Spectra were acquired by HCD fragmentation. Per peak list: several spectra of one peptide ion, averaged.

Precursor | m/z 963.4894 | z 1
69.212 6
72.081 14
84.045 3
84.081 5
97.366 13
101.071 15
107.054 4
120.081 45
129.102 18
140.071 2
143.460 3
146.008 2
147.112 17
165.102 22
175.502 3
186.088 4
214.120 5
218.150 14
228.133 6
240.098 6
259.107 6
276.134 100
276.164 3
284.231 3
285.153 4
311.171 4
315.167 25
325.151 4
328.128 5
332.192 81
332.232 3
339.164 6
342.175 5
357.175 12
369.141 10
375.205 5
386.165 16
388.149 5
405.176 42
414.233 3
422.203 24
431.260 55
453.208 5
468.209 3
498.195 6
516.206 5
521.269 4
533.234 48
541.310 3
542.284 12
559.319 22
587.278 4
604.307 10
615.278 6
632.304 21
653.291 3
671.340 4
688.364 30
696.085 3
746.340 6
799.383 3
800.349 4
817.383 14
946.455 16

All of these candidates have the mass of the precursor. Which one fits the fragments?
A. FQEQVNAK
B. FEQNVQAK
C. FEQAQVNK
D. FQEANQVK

A, sequence FQEQVNAK.

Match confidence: 99%
Fragment annotation:
147.112 y1
218.150 y2
332.192 y3
431.260 y4
559.319 y5
688.364 y6
276.134 b2
405.176 b3
533.234 b4
632.304 b5
746.340 b6
817.383 b7
129.102 y1-H2O
414.233 y4-NH3
671.340 y6-NH3
516.206 b4-NH3
615.278 b5-NH3
800.349 b7-NH3
604.307 a5
946.455 p-NH3
186.088 NA internal
214.120 VN internal
228.133 QV internal
285.153 VNA internal
339.164 EQV-H2O internal
342.175 QVN internal
357.175 EQV internal
386.165 QEQ internal
72.081 immonium V
84.045 immonium E-H2O
84.081 immonium K-NH3
101.071 immonium Q
120.081 immonium F